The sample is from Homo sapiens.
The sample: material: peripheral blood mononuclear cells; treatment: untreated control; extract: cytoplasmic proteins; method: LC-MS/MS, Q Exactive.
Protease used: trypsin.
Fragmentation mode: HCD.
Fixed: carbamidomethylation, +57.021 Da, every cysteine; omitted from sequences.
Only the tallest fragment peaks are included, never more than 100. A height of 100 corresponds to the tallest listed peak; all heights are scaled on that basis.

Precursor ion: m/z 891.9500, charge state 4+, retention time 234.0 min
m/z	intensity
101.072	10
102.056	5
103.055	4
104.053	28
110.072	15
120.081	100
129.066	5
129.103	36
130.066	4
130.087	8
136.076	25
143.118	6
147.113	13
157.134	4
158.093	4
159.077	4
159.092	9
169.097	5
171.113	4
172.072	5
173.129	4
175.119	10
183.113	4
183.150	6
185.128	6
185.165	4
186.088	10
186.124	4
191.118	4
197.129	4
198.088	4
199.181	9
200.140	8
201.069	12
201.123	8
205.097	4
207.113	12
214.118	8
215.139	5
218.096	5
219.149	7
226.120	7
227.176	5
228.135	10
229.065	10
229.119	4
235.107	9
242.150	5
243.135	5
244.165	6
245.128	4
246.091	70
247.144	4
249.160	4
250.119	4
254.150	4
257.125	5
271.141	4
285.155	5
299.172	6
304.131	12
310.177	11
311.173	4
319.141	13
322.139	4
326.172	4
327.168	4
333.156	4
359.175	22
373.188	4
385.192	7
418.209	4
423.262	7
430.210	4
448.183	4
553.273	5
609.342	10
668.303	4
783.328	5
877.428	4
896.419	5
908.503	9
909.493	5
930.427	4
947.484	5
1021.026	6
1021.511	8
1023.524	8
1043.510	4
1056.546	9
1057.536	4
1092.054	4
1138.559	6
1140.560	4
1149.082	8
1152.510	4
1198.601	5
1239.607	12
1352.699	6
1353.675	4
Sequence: MNLASSFVNGFVNAAFGQDKLLTDDGNKWLYK via the M+1 peak - 75%; else MNLASSFVN(deam)GFVNAAFGQDKLLTDDGNKWLYK - 15%
Protein: 26S proteasome non-ATPase regulatory subunit 2 (PSMD2, Q13200) | Location: 370-401
Fragment assignments for the leading candidate: 147.11 [y1], 310.18 [y2], 423.26 [y3], 609.34 [y4], 908.50 [y7], 1023.52 [y8], 1138.56 [y9], 1239.61 [y10], 1352.70 [y11], 947.48 [y16++], 1021.03 [y17++], 1056.55 [y18++], 1092.05 [y19++], 1149.08 [y20++], 1198.60 [y21++], 246.09 [b2], 359.18 [b3], 430.21 [b4], 129.10 [y1-H2O], 130.09 [y1-NH3], 1140.56 [y20-NH3++], 229.07 [b2-NH3], 218.10 [a2], 157.13 [int. LA-CO], 158.09 [int. NA-CO], 159.08 [int. AS], 172.07 [int. NG], 185.13 [int. LA], 186.09 [int. NA], 186.12 [int. VN-CO], 197.13 [int. LT-H2O], 199.18 [int. LL-CO], 200.14 [int. NL-CO], 205.10 [int. GF], 207.11 [int. SF-CO], 214.12 [int. VN], 215.14 [int. LT], 219.15 [int. FV-CO], 227.18 [int. LL], 228.14 [int. NL], 235.11 [int. SF], 247.14 [int. FV], 257.13 [int. NAA], 271.14 [int. VNG], 285.16 [int. VNA], 299.17 [int. NLA], 304.13 [int. SSF-H2O], 319.14 [int. NGF], 322.14 [int. SSF], 333.16 [int. FGQ], 418.21 [int. FVNG], 448.18 [int. FGQD], 101.07 [imm Q], 104.05 [imm M], 120.08 [imm F], 136.08 [imm Y], 159.09 [imm W]